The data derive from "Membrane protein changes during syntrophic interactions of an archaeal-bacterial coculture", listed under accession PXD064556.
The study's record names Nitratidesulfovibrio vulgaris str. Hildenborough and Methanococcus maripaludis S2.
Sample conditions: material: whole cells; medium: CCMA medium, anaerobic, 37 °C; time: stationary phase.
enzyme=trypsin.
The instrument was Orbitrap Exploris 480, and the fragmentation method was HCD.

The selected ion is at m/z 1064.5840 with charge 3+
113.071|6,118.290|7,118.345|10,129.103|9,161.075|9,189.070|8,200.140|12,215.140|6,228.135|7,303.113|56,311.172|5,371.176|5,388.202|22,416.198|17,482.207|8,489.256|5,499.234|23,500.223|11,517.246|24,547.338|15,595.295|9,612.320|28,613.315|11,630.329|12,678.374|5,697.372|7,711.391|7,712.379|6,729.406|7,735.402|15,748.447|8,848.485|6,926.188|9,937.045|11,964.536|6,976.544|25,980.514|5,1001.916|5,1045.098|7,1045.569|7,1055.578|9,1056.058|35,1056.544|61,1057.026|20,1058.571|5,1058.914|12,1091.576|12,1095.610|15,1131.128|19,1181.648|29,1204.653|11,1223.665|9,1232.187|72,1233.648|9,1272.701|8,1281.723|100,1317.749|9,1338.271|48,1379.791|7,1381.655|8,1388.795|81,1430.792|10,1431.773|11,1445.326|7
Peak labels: [(547.338, "y4"), (678.374, "y5"), (735.402, "y6"), (848.485, "y7"), (976.544, "y8"), (1091.576, "y9"), (1204.653, "y10"), (1317.749, "y11"), (937.045, "y16++"), (1095.610, "y19++"), (1131.128, "y20++"), (1181.648, "y21++"), (1232.187, "y22++"), (1281.723, "y23++"), (1388.795, "y25++"), (1445.326, "y26++"), (1045.569, "y28+++"), (189.070, "b2"), (303.113, "b3"), (416.198, "b4"), (517.246, "b5"), (630.329, "b6"), (729.406, "b7"), (129.103, "y1-H2O"), (1223.665, "y22-NH3++"), (1272.701, "y23-H2O++"), (499.234, "b5-H2O"), (500.223, "b5-NH3"), (612.320, "b6-H2O"), (711.391, "b7-H2O"), (712.379, "b7-NH3"), (161.075, "a2"), (388.202, "a4"), (1058.571, "precursor-H2O+++"), (1058.914, "precursor-NH3+++"), (200.140, "int. NI-CO"), (215.140, "int. IT"), (228.135, "int. NI")]
Candidate: GMNITIVTTATTDKEGKLLLDQLGMPFRK, 0.99
Formula: C140H239N37O43S2
Error: +6.5 ppm
Bond coverage: 19 of 28
Observed mass: 3190.730 Da
Order not fixed by the main ion series: T11-D13, K14-L18, P26-K29